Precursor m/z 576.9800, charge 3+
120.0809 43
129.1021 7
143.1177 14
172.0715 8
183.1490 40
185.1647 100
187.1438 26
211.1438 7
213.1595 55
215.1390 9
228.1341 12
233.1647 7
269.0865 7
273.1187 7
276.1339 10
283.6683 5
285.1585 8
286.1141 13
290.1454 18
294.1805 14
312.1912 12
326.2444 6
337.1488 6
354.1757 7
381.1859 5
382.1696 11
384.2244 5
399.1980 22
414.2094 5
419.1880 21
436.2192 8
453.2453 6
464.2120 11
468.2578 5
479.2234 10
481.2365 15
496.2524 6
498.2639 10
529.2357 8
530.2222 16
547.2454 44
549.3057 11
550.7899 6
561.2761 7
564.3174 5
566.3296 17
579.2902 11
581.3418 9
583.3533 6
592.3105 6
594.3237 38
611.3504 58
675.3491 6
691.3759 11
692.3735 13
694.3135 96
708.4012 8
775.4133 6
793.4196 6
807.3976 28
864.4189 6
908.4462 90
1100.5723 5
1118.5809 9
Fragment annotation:
  290.1454 y2
  419.1880 y3
  547.2454 y4
  694.3135 y5
  807.3976 y6
  908.4462 y7
  1118.5809 y9
  213.1595 b2
  326.2444 b3
  611.3504 b6
  708.4012 b7
  273.1187 y2-NH3
  529.2357 y4-H2O
  530.2222 y4-NH3
  1100.5723 y9-H2O
  550.7899 y9-H2O++
  594.3237 b6-NH3
  691.3759 b7-NH3
  185.1647 a2
  583.3533 a6
  172.0715 int NG
  183.1490 int PI-CO
  187.1438 int IT-CO
  211.1438 int PI
  215.1390 int IT
  228.1341 int IN
  276.1339 int FQ
  286.1141 int NGN
  294.1805 int PIT-H2O
  312.1912 int PIT
  384.2244 int VING
  399.1980 int INGN
  414.2094 int QER
  561.2761 int FQER
  120.0809 F immonium
Sequence: LVINGNPITIFQERD (99%)
Error: -1.4 ppm; Precursor neutral mass: 1727.918 Da

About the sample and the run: Sample organism: Homo sapiens. Fragmented using HCD.